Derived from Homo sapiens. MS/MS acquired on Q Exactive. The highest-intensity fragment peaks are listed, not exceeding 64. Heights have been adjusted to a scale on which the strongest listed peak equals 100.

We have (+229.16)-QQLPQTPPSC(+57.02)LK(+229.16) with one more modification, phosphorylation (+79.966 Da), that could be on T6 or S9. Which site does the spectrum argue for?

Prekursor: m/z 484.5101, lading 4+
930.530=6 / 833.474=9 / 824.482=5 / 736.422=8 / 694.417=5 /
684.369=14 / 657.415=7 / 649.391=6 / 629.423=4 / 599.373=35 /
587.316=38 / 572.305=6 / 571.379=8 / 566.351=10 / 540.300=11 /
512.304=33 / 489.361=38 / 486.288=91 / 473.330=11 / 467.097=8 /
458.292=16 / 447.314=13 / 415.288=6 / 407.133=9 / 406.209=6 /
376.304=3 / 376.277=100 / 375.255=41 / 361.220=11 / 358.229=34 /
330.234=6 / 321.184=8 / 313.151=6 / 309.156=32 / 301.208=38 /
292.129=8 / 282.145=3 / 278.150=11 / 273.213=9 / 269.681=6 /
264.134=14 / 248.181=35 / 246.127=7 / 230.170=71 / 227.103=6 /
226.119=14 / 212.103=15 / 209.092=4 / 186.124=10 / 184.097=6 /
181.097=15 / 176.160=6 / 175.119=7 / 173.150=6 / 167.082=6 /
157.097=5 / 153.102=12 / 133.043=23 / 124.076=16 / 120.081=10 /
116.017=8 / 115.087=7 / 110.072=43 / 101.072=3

On the basis of y4 at 736.422, y5 at 833.474 and y6 at 930.530, the site that fits is T6, not S9. The peptide is (+229.16)-QQLPQT(+79.97)PPSC(+57.02)LK(+229.16), with the modification on T6.

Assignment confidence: 99%
Labelled peaks:
mz,ion
376.28,y1
489.36,y2
649.39,y3
736.42,y4
833.47,y5
930.53,y6
358.23,b1
486.29,b2
599.37,b3
824.48,b5
330.23,a1
458.29,a2
571.38,a3
264.13,int. PPS-H2O
282.15,int. PPS
407.13,int. PQT(+79.97)
101.07,imm(Q)
133.04,imm(C(cam))
230.17,intact tag